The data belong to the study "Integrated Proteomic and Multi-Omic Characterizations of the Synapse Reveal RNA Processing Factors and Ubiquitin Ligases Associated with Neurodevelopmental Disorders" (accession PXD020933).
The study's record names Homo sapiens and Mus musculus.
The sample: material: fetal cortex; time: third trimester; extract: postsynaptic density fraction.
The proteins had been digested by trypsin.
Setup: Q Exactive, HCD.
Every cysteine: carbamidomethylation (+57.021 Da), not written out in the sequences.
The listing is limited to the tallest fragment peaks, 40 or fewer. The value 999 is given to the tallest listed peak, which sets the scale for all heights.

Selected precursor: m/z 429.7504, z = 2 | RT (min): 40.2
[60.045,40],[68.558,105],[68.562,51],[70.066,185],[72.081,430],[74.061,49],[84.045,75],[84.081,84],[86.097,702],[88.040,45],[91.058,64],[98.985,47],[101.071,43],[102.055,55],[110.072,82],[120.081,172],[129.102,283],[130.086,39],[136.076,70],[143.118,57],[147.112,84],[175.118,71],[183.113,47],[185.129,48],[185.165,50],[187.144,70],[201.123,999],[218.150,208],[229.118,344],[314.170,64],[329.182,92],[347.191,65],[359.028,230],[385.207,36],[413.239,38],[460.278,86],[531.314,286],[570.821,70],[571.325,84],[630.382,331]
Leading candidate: DLVAIEAK - 99%
Mods: none; Formula: C38H67N9O13; Precursor mass error: +0.5 ppm; Intensity explained: 73%; Cleavages seen: 6 of 7; Precursor neutral mass: 857.486 Da
Marked peaks: Imm-V at 72.081; Imm-E-H2O at 84.045; Imm-K-NH3 at 84.081; Imm-L/I at 86.097; a(1) at 88.040; Imm-E at 102.055; y(1)-H2O at 129.102; y(1)-NH3 at 130.086; y(1) at 147.112; internal AI at 185.129; a(2) at 201.123; y(2) at 218.150; b(2) at 229.118; internal AIE at 314.170; y(3)-H2O at 329.182; y(3) at 347.191; internal AIEA at 385.207; internal VAIE at 413.239; y(4) at 460.278; y(5) at 531.314; y(6) at 630.382